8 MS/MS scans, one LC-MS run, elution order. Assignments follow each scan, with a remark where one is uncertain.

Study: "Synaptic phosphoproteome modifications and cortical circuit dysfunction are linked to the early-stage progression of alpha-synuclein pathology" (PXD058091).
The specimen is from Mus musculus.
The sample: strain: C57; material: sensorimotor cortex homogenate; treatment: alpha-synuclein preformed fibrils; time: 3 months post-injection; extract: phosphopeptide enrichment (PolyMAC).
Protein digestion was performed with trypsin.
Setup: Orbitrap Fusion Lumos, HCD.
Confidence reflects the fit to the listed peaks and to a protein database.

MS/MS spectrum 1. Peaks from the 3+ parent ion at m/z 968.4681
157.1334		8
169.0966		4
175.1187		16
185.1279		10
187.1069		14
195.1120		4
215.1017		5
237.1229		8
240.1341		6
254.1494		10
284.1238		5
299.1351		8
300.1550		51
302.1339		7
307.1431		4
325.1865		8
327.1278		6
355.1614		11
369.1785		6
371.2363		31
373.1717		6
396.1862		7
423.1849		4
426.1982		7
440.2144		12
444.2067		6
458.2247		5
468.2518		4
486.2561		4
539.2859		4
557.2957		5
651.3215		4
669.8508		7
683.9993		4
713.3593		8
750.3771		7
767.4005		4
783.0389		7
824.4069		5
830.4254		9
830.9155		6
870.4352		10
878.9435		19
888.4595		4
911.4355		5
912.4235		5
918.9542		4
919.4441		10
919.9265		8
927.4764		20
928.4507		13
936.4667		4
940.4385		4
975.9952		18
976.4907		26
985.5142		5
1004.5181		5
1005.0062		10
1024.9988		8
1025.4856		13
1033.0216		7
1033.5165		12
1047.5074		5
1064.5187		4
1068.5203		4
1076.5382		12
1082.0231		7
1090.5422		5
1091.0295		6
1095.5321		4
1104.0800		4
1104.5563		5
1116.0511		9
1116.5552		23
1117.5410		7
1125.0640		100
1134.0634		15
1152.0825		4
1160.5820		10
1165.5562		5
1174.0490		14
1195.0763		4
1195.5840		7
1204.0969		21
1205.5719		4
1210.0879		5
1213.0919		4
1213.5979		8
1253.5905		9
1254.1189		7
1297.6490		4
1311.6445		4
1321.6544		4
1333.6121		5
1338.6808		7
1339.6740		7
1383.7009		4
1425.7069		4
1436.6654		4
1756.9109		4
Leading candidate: LADVSAPSGGPPPPHSPYSGPPSRGS(ph)PVR
Conf.: moderate
Next best: LADVSAPSGGPPPPHSPYSGPPS(ph)RGSPVR - very low; LADVSAPSGGPPPPHSPYS(ph)GPPSRGSPVR - very low
Positional isomers that this scan does not fully resolve.
Precursor neutral mass: 2902.382 Da
Fragment assignments (top candidate): [(175.12, "y1"), (371.24, "y3"), (1436.67, "y13"), (1025.00, "y19²⁺"), (1082.02, "y21²⁺"), (1174.05, "y23²⁺"), (185.13, "b2"), (300.16, "b3"), (486.26, "b5"), (557.30, "b6"), (936.47, "b20²⁺"), (1033.52, "b22²⁺"), (1338.68, "y13-H3PO4"), (669.85, "y13-H3PO4²⁺"), (1425.71, "y14-H3PO4"), (713.36, "y14-H3PO4²⁺"), (830.43, "y16-H3PO4²⁺"), (1756.91, "y17-H3PO4"), (878.94, "y17-H3PO4²⁺"), (927.48, "y18-H3PO4²⁺"), (976.00, "y19-H3PO4²⁺"), (1004.52, "y20-H3PO4²⁺"), (1033.02, "y21-H3PO4²⁺"), (1076.54, "y22-H3PO4²⁺"), (1125.06, "y23-H3PO4²⁺"), (1165.56, "y23-NH3²⁺"), (1160.58, "y24-H3PO4²⁺"), (1204.10, "y25-H3PO4²⁺"), (468.25, "b5-H2O"), (539.29, "b6-H2O"), (157.13, "a2"), (169.10, "internal AP"), (187.11, "internal VS"), (195.11, "internal PP"), (215.10, "internal DV"), (284.12, "internal DVS-H2O"), (299.14, "internal PSGG"), (302.13, "internal DVS"), (373.17, "internal ADVS"), (396.19, "internal PSGGP"), (976.49, "y19-H3PO4²⁺+i"), (1339.67, "y13-H3PO4+i")]

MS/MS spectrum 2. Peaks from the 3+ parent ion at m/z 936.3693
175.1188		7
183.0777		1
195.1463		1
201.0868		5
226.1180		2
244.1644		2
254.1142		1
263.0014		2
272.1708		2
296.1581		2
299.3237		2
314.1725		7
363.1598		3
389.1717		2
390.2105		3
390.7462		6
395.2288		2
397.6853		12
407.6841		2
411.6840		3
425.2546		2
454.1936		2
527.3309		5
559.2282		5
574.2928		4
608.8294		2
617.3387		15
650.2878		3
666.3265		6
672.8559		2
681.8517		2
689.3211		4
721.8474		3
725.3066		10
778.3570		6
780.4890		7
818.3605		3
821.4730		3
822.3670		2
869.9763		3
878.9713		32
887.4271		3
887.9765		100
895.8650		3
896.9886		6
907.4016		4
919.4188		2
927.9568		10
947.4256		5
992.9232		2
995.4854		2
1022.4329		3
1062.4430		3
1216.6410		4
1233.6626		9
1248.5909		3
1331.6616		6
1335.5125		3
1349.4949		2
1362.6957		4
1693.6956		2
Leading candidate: (ac)-MDRNPS(ph)PPPPTC(cam)GSEDEEDLGGGDR
Conf.: high
PTMs: acetylation on the N-terminus, phosphorylation on S6 and carbamidomethylation on C12; Elemental formula: C108H168N33O49PS2; Calculated monoisotopic mass: 2806.0848 Da; Precursor neutral mass: 2806.086 Da
Fragment assignments: [(175.12, "y1"), (574.29, "y6"), (689.32, "y7"), (818.36, "y8"), (1062.44, "y10"), (1335.51, "y13"), (895.87, "y17²⁺"), (992.92, "y19²⁺"), (559.23, "b4"), (725.31, "b6-H3PO4"), (363.16, "b6-H3PO4²⁺"), (822.37, "b7-H3PO4"), (411.68, "b7-H3PO4²⁺"), (919.42, "b8-H3PO4")]

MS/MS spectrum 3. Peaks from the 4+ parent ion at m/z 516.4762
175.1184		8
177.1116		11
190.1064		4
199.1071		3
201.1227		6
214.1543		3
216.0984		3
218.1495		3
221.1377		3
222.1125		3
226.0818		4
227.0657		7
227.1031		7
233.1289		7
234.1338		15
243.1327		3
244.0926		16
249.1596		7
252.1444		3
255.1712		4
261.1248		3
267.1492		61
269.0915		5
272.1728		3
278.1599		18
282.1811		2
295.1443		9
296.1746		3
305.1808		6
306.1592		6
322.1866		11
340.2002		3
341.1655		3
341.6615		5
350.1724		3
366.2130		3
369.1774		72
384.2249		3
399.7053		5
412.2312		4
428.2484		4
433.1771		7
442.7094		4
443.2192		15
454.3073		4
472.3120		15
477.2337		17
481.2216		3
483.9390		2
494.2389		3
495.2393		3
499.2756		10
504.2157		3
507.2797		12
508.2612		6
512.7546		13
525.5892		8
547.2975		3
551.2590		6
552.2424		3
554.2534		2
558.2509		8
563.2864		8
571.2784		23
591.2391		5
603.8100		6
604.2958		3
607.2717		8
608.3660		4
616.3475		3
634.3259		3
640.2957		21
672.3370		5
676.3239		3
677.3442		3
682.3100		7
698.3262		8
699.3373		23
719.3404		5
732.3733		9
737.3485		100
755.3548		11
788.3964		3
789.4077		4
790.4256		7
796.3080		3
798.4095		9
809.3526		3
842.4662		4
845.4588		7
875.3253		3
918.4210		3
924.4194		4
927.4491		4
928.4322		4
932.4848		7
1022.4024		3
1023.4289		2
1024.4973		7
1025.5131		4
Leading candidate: DQFGSSHS(ph)LPEVQQHMR
Conf.: high
PTMs: phosphorylation on S8; Elemental formula: C83H128N27O31PS; Calculated monoisotopic mass: 2061.8728 Da; Precursor neutral mass: 2061.876 Da
Fragment assignments: [(175.12, "y1"), (306.16, "y2"), (443.22, "y3"), (222.11, "y3²⁺"), (571.28, "y4"), (699.34, "y5"), (350.17, "y5²⁺"), (798.41, "y6"), (399.71, "y6²⁺"), (927.45, "y7"), (1024.50, "y8"), (512.75, "y8²⁺"), (481.22, "y11³⁺"), (558.25, "y14³⁺"), (607.27, "y15³⁺"), (244.09, "b2"), (554.25, "y4-NH3"), (682.31, "y5-NH3"), (341.66, "y5-NH3²⁺"), (603.81, "y10-H3PO4²⁺"), (672.34, "y11-H3PO4²⁺"), (226.08, "b2-H2O"), (227.07, "b2-NH3"), (216.10, "a2")]
Likely also present: FFPYGDASK [z=2] - b2 295.14, y3 305.18, y5 477.23, y6 640.30, y7 737.35

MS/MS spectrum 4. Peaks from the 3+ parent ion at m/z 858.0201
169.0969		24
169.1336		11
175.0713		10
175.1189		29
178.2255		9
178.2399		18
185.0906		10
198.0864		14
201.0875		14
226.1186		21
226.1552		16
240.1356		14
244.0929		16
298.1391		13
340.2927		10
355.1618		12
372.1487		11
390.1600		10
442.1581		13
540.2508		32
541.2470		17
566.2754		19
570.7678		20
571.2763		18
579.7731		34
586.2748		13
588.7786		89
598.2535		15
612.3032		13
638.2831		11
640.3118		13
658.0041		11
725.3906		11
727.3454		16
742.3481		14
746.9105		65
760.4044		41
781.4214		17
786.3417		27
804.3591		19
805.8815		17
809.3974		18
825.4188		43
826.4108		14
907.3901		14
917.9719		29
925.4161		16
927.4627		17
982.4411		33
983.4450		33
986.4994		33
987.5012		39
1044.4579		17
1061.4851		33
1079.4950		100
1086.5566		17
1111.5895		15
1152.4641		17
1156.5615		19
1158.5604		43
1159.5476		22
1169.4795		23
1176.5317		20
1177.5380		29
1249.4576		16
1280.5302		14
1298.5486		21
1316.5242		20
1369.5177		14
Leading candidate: KPGDGDSFY(ph)SDFPPGGSTNSASSSK
Conf.: very low
Next best: KPGDGDSFYS(ph)DFPPGGSTNSASSSK - very low; KPGDGDS(ph)FYSDFPPGGSTNSASSSK - very low
Positional isomers that this scan does not fully resolve.
Precursor neutral mass: 2571.038 Da
Fragment assignments (top candidate): [(566.28, "y6"), (925.42, "y10"), (982.44, "y11"), (1079.50, "y12"), (540.25, "y12²⁺"), (1176.53, "y13"), (588.78, "y13²⁺"), (226.16, "b2"), (804.36, "b8"), (1249.46, "b11"), (1061.49, "y12-H2O"), (579.77, "y13-H2O²⁺"), (786.34, "b8-H2O"), (390.16, "internal STNS"), (442.16, "internal PGDGD"), (983.45, "y11+i"), (1177.54, "y13+i")]

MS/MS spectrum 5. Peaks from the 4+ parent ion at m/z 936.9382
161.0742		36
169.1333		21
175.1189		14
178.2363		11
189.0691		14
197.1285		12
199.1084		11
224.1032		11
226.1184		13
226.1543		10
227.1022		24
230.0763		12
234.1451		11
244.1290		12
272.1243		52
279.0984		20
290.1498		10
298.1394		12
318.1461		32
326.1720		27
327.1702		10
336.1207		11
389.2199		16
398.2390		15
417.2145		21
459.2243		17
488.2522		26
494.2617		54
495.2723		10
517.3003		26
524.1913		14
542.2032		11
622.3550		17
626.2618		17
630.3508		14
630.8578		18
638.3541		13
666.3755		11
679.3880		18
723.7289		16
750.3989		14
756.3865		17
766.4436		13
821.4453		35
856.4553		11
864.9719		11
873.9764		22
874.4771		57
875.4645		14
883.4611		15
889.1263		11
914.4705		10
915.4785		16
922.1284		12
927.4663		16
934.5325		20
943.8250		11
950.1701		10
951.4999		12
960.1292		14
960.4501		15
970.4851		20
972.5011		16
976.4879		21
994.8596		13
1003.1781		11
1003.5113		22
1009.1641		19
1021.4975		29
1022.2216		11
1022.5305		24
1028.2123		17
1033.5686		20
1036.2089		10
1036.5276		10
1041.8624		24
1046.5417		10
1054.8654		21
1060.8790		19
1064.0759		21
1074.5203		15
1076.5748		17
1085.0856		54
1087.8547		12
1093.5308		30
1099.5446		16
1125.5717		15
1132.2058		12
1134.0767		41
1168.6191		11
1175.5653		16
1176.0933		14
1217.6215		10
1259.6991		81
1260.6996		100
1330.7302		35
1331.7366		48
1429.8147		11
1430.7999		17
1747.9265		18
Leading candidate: GMYDGPVFDLT(ph)TTPKGGT(ph)PAGSTRGSPTRPNPPVR
Conf.: very low
Next best: GMYDGPVFDLTTT(ph)PKGGT(ph)PAGSTRGSPTRPNPPVR - very low; GMYDGPVFDLT(ph)TTPKGGTPAGSTRGS(ph)PTRPNPPVR - very low; GMYDGPVFDLTTT(ph)PKGGTPAGSTRGS(ph)PTRPNPPVR - very low
Positional isomers that this scan does not fully resolve.
Precursor neutral mass: 3743.724 Da
Fragment assignments (top candidate): [(175.12, "y1"), (679.39, "y6"), (517.30, "y9²⁺"), (873.98, "y17²⁺"), (1021.50, "y20²⁺"), (1134.08, "y22²⁺"), (756.39, "y22³⁺"), (960.13, "y27³⁺"), (1009.16, "y28³⁺"), (1074.52, "y30³⁺"), (1093.53, "y31³⁺"), (189.07, "b2"), (864.97, "y17-H2O²⁺"), (915.48, "y18-H3PO4²⁺"), (972.50, "y20-H3PO4²⁺"), (1085.09, "y22-H3PO4²⁺"), (1125.57, "y22-NH3²⁺"), (1176.09, "y23-NH3²⁺"), (161.07, "a2"), (226.12, "internal PAG"), (336.12, "internal YDG"), (459.22, "internal PVFD")]

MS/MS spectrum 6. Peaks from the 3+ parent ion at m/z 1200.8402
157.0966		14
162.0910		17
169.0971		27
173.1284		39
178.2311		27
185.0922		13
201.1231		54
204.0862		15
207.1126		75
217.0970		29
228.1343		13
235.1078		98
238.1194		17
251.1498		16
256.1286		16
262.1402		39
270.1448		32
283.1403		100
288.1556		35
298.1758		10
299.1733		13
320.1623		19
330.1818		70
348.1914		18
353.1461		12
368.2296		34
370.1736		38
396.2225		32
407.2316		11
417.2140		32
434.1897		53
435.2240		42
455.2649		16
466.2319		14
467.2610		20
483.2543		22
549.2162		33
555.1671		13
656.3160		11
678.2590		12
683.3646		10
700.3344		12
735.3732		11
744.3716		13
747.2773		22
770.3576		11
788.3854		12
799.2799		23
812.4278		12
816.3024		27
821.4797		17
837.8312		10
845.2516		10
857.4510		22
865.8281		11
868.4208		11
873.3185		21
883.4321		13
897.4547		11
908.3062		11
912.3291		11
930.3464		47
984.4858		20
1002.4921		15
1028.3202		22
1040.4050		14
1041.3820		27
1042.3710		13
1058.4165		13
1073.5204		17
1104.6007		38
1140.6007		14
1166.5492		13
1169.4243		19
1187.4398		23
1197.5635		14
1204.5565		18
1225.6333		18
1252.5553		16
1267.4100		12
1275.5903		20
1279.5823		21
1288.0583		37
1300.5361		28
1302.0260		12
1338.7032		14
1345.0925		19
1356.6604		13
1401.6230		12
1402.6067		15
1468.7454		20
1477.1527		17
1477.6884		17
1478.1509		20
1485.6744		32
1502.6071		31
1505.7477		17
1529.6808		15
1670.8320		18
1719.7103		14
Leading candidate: FSISPANIASFSLTHLTDSDIEQGGS(ph)S(ph)EDGDKD
Conf.: high
PTMs: phosphorylation on S26 and phosphorylation on S27; Elemental formula: C145H224N38O65P2; Calculated monoisotopic mass: 3599.4866 Da; Precursor neutral mass: 3599.499 Da
Fragment assignments: [(262.14, "y2"), (434.19, "y4"), (549.22, "y5"), (678.26, "y6"), (845.25, "y7"), (235.11, "b2"), (348.19, "b3"), (435.22, "b4"), (747.28, "y7-H3PO4"), (1028.32, "y10-H3PO4"), (217.10, "b2-H2O"), (330.18, "b3-H2O"), (417.21, "b4-H2O"), (700.33, "b7-NH3"), (812.43, "b8-H2O"), (207.11, "a2"), (407.23, "a4"), (238.12, "internal SPA-H2O"), (256.13, "internal SPA"), (270.14, "internal SIS-H2O"), (283.14, "internal PAN"), (288.16, "internal SIS"), (298.18, "internal ISP"), (299.17, "internal ANI"), (370.17, "internal SPAN"), (396.22, "internal PANI"), (467.26, "internal PANIA")]

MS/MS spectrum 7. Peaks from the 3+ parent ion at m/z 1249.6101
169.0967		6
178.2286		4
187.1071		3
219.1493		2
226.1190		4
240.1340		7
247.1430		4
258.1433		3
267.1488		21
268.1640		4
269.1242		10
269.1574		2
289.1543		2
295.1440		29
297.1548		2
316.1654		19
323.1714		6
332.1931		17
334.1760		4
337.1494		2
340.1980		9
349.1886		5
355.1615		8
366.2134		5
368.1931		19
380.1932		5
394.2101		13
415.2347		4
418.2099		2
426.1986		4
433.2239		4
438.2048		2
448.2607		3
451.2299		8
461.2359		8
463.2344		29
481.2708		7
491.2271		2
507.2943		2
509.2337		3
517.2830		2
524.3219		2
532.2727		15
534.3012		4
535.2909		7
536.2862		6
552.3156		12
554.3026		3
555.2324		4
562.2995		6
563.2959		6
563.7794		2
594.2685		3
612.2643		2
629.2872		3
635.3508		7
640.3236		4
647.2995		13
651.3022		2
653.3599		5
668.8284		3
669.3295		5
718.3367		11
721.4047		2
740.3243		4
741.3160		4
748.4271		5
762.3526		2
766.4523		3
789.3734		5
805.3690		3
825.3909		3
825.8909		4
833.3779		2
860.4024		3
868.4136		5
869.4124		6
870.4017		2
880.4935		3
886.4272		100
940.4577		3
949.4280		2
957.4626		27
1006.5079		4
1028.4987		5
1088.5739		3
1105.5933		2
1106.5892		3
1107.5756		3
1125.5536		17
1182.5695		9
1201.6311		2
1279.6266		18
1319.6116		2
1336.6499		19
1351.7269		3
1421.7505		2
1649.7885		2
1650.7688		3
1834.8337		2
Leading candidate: FFVSVPGNVLATLNGSVLDS(ph)PSEGPGPAAPAADAEGQK
Conf.: low
Next best: FFVSVPGNVLAT(ph)LNGSVLDSPSEGPGPAAPAADAEGQK - very low; FFVSVPGNVLATLNGS(ph)VLDSPSEGPGPAAPAADAEGQK - very low; FFVS(ph)VPGNVLATLNGSVLDSPSEGPGPAAPAADAEGQK - very low
Positional isomers that this scan does not fully resolve.
Precursor neutral mass: 3745.808 Da
Fragment assignments (top candidate): [(332.19, "y3"), (461.24, "y4"), (532.27, "y5"), (647.30, "y6"), (718.34, "y7"), (789.37, "y8"), (886.43, "y9"), (957.46, "y10"), (1028.50, "y11"), (1125.55, "y12"), (1182.57, "y13"), (1279.63, "y14"), (640.32, "y14²⁺"), (1336.65, "y15"), (668.83, "y15²⁺"), (1649.79, "y18"), (825.39, "y18²⁺"), (295.14, "b2"), (394.21, "b3"), (258.14, "y2-NH3"), (629.29, "y6-H2O"), (868.41, "y9-H2O"), (1319.61, "y15-NH3"), (463.23, "b4-H2O"), (562.30, "b5-H2O"), (267.15, "a2"), (366.21, "a3"), (169.10, "internal PA"), (187.11, "internal VS"), (219.15, "internal FV-CO"), (226.12, "internal GPA"), (240.13, "internal PAA"), (247.14, "internal FV"), (269.12, "internal PGN"), (297.15, "internal GPAA"), (316.17, "internal FVS-H2O"), (323.17, "internal PGPA"), (334.18, "internal FVS"), (355.16, "internal PAAD"), (368.19, "internal VPGN"), (426.20, "internal PAADA"), (552.32, "internal PGNVLA"), (825.89, "y18²⁺+i")]

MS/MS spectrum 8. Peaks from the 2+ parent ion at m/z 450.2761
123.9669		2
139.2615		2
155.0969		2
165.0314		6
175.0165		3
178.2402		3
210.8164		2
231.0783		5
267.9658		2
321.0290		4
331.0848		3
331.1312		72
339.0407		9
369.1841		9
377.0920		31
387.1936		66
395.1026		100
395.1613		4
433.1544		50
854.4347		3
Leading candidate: ERTLPRK
Conf.: low
Precursor neutral mass: 898.538 Da
Fragment assignments: [(387.19, "b3"), (369.18, "b3-H2O")]